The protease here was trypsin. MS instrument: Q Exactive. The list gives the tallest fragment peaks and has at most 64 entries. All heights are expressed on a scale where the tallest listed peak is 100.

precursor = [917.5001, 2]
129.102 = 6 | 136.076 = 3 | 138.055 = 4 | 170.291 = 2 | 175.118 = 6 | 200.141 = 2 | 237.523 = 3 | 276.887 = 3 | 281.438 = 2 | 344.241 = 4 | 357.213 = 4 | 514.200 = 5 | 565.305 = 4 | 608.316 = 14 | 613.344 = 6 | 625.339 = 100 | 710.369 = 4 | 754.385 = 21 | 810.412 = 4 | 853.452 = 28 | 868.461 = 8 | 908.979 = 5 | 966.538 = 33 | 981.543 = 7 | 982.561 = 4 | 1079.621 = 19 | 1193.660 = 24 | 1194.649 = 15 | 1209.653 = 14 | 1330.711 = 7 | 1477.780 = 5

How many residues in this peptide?
It contains 15 residues.

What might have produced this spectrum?
  LKDFHNLLVEPPQQR, probability 98%

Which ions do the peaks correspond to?
175.12 [y1]; 357.21 [b3]; 514.20 [int. DFHN]; 608.32 [y5-NH3]; 625.34 [y5]; 754.39 [y6]; 853.45 [y7]; 868.46 [b7]; 908.98 [p-NH3 2+]; 966.54 [y8]; 981.54 [b8]; 1079.62 [y9]; 1193.66 [y10]; 1209.65 [b10]; 1330.71 [y11]; 1477.78 [y12]

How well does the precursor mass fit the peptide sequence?
The theoretical m/z is 917.5021, which gives an error of -2.2 ppm.

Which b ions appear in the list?
b3, b7, b8 and b10.